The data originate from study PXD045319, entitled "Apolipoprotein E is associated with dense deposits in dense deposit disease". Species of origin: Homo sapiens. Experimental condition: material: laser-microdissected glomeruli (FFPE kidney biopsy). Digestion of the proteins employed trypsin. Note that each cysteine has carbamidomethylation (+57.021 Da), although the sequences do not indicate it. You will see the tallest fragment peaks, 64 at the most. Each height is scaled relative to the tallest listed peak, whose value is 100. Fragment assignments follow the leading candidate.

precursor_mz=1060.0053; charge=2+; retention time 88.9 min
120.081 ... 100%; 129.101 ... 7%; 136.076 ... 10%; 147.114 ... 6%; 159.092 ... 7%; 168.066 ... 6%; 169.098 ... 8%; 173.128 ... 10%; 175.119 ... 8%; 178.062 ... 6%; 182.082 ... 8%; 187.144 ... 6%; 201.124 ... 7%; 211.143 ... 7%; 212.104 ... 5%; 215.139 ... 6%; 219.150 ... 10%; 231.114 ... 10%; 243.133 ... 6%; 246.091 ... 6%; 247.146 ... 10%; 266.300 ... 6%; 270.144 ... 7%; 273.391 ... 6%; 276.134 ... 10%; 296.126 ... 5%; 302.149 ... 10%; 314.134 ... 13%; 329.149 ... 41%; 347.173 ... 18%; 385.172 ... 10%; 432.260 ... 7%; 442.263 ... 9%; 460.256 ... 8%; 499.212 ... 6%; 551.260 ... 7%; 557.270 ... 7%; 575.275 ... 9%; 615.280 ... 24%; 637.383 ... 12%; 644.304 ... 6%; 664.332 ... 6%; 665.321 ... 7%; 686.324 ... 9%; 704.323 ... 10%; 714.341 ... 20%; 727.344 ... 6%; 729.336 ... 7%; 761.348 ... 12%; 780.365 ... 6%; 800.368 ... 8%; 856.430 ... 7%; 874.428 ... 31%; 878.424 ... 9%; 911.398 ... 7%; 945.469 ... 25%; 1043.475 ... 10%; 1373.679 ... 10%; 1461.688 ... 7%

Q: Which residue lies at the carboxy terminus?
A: Y, tyrosine.

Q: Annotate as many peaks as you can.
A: 182.082 = y1+, 329.149 = y2+, 276.134 = b3+, 347.173 = b4+, 460.256 = b5+, 575.275 = b6+, 704.323 = b7+, 761.348 = b8+, 874.428 = b9+, 945.469 = b10+, 557.270 = b6-H2O+, 686.324 = b7-H2O+, 856.430 = b9-H2O+, 432.260 = a5+, 173.128 = internal TV-CO, 201.124 = internal TV, 212.104 = internal NP, 219.150 = internal VF-CO, 247.146 = internal VF, 296.126 = internal PTD-H2O, 314.134 = internal PTD, 385.172 = internal PTDA, 120.081 = Imm-F, 136.076 = Imm-Y

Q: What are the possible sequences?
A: AGFALDEGIANPTDAFTVFY (99%)

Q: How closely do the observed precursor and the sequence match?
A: Theoretical m/z = 1060.0046, thus error = +0.7 ppm.

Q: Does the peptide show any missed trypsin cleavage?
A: There are none.

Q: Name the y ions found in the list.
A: y1 and y2.

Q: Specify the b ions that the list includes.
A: b3, b4, b5, b6, b7, b8, b9 and b10.